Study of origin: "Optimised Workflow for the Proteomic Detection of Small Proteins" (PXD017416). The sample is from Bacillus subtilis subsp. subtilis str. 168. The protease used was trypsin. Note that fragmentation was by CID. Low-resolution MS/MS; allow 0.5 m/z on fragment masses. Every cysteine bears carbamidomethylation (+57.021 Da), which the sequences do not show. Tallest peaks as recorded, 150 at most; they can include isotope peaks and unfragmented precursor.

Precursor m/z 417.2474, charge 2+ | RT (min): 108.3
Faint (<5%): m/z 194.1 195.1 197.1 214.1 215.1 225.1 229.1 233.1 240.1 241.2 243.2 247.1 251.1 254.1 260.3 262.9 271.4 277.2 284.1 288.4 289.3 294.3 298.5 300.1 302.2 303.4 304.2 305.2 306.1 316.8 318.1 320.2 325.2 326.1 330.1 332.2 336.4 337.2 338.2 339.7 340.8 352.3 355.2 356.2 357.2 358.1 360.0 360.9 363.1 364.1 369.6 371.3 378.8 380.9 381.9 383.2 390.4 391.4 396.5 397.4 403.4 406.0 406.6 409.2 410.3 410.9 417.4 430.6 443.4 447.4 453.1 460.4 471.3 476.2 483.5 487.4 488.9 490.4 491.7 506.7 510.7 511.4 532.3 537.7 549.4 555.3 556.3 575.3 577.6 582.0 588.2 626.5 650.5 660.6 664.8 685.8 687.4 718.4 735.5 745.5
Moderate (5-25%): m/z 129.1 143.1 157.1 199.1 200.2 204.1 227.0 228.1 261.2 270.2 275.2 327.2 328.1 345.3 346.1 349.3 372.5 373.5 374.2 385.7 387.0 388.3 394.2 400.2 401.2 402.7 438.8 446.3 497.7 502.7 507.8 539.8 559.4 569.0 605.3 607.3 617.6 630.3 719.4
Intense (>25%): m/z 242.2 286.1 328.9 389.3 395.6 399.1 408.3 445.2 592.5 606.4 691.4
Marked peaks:
204.1 → y2 +GK
275.2 → y3 +A
388.3 → y4 +I
445.2 → y5 +G
592.5 → y6 +F
691.4 → y7 +V
346.1 → y7²⁺
143.1 → b1 +[Carbamyl]-V
242.2 → b2 +V
389.3 → b3 +F
559.4 → b5 +GI
630.3 → b6 +A
687.4 → b7 +G
214.1 → a2
408.3 → precursor-H2O²⁺
390.4 → b3 M+1
Match: [Carbamyl]-VVFGIAGK
P(correct): 85%
Also possible: none in contention
Modified residues: carbamylation on the N-terminus
Theoretical neutral mass: 832.4807 Da
Share of listed intensity explained: 36%
Cleavages seen: 7 of 7
Protein's organism: Bacillus subtilis